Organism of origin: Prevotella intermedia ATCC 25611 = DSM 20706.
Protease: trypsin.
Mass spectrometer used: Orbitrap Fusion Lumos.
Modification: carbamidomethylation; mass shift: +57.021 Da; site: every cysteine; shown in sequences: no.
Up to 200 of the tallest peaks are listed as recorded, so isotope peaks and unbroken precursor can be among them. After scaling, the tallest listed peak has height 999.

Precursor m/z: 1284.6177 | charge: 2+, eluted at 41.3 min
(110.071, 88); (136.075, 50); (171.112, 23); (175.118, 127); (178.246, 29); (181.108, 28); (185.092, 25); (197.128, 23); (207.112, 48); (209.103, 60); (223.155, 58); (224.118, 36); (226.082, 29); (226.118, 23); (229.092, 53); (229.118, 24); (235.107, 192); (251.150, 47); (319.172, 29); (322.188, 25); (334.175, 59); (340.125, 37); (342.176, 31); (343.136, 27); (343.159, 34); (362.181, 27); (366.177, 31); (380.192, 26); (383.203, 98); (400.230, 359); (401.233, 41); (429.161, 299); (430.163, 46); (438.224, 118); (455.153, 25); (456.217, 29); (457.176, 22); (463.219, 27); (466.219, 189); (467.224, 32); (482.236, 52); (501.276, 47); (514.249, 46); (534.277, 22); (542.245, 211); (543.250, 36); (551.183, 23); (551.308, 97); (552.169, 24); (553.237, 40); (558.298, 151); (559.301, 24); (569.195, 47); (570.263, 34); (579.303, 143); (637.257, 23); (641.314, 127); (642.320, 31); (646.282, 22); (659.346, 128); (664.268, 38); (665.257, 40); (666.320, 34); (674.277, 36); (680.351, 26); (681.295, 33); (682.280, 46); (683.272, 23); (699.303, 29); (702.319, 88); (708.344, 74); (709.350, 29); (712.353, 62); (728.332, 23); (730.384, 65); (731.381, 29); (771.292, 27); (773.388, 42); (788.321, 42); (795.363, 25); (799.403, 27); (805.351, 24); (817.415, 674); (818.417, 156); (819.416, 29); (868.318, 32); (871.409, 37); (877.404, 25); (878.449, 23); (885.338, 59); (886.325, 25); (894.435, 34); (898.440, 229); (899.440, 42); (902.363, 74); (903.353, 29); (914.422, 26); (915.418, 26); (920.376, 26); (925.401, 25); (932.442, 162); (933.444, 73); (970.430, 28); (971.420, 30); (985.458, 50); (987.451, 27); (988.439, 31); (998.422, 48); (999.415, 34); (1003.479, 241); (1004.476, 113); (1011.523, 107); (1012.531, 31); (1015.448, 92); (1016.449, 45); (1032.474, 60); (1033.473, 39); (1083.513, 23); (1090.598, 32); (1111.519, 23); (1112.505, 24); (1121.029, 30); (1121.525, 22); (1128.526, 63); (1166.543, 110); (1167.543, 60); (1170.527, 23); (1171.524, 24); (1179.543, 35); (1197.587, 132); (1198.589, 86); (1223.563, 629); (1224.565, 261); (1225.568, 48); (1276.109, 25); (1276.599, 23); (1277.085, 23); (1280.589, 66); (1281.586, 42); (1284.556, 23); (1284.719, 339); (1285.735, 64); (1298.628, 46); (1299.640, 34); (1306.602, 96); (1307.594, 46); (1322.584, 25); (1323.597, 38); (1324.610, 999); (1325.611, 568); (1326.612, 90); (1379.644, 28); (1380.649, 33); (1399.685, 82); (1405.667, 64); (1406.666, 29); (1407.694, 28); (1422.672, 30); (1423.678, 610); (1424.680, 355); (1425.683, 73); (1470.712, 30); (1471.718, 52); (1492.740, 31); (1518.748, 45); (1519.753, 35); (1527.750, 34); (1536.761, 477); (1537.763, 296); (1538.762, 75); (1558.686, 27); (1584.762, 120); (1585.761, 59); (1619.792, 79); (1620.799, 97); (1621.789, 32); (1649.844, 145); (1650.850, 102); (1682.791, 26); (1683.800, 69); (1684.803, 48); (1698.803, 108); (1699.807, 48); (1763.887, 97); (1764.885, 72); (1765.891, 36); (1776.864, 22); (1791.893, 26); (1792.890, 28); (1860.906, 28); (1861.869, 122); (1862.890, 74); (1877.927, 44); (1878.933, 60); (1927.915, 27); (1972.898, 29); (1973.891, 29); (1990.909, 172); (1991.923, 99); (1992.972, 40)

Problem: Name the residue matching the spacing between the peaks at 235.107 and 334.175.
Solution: The step is 99.068; valine (V) has residue mass 99.068 and matches it.

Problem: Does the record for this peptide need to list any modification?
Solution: No, there is none to report.

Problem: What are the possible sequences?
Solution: YAVENNNNLLVTGYADSATGTPQR
Match confidence: confident
Other contenders: none close

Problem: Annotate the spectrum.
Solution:
ion	m/z
imm(Y)	136.075
AV internal	171.112
y1	175.118
a2	207.112
PQ internal	226.118
NN internal	229.092
VE internal	229.118
b2	235.107
b3	334.175
NNL internal	342.176
NNN internal	343.136
VEN internal	343.159
y3-NH3	383.203
y3	400.230
y3 M+1	401.233
NNNL internal	456.217
NNNN internal	457.176
b4	463.219
y4	501.276
y5	558.298
y5 M+1	559.301
y6	659.346
b6-NH3	674.277
y7	730.384
y7 M+1	731.381
b7-NH3	788.321
y8-H2O	799.403
b7	805.351
y8	817.415
y8 M+1	818.417
y8 M+2	819.416
b8-NH3	902.363
y9-H2O	914.422
y9-H2O M+1	915.418
y9	932.442
y9 M+1	933.444
y10	1003.479
a9	1004.476
b9-NH3	1015.448
b9-NH3 M+1	1016.449
b9	1032.474
b9 M+1	1033.473
b10-NH3	1128.526
y11	1166.543
y11 M+1	1167.543
y12	1223.563
y12 M+1	1224.565
y12 M+2	1225.568
prec-NH3++	1276.109
y13-H2O	1306.602
y13-H2O M+1	1307.594
y13	1324.610
y13 M+1	1325.611
y13 M+2	1326.612
y14-H2O	1405.667
y14-H2O M+1	1406.666
y14	1423.678
y14 M+1	1424.680
y14 M+2	1425.683
y15-H2O	1518.748
y15-H2O M+1	1519.753
y15	1536.761
y15 M+1	1537.763
y15 M+2	1538.762
y16	1649.844
y16 M+1	1650.850
y17	1763.887
y17 M+1	1764.885
y17 M+2	1765.891
y18-NH3	1860.906
y18	1877.927
y18 M+1	1878.933
Looks chimeric with: WAAHIEYNGGATTGELPVGYYGSR, 2+, precursor 1285.11. Ions: y3 319.172, b4 466.219, y4 482.236, b5 579.303, y6 702.319, b6 708.344, b7 871.409, y8 898.440, y9 1011.523, b11 1170.527, y11 1197.587, y12 1298.628, y13 1399.685, y14 1470.712, y15 1527.750, b15 1558.686, y16 1584.762, y17 1698.803, y18 1861.869, y19 1990.909